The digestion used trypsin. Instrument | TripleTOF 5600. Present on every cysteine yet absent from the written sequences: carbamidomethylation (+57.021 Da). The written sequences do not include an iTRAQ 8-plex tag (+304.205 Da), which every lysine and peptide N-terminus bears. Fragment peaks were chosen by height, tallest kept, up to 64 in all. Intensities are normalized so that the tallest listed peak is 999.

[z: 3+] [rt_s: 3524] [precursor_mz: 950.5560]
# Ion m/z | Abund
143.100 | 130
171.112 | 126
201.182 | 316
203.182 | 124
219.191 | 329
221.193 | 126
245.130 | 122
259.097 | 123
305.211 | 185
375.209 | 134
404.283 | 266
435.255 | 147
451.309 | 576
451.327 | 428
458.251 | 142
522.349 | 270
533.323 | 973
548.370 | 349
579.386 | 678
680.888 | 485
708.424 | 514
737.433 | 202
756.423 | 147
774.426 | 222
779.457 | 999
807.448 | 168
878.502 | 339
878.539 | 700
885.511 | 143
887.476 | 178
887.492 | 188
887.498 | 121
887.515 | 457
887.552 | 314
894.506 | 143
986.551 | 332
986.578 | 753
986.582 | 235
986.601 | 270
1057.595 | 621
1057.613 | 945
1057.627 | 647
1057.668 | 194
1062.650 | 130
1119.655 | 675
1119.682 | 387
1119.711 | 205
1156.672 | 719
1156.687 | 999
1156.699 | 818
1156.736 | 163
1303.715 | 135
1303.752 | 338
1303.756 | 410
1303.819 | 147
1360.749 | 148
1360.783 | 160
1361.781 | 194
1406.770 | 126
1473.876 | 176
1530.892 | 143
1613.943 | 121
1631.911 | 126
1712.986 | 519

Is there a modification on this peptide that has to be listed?
None.

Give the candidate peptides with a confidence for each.
VEPGSIVAVFGLGTVGLAVAEGAK
How sure: confident, 99%

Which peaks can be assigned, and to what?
{"171.112": "int(VA)", "305.211": "tag ion", "404.283": "b1", "451.309": "y1", "522.349": "y2", "533.323": "b2", "579.386": "y3", "708.424": "y4", "756.423": "b5-H2O", "774.426": "b5", "779.457": "y5", "878.539": "y6", "887.515": "b6", "986.582": "b7", "1057.613": "b8", "1062.650": "y8", "1119.655": "y9", "1156.687": "b9", "1303.756": "b10", "1360.783": "b11", "1361.781": "b11 iso1", "1473.876": "b12", "1530.892": "b13", "1613.943": "b14-H2O", "1631.911": "b14", "1712.986": "b15-H2O"}

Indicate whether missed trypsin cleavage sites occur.
No, none.

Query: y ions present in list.
y1, y2, y3, y4, y5, y6, y8 and y9.

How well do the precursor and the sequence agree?
Taking 950.5581 as the calculated m/z, the error equals -2.2 ppm.

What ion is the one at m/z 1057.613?
The peak at m/z 1057.613 belongs to b8, i.e. the first 8 residues (VEPGSIVA), charge 1+.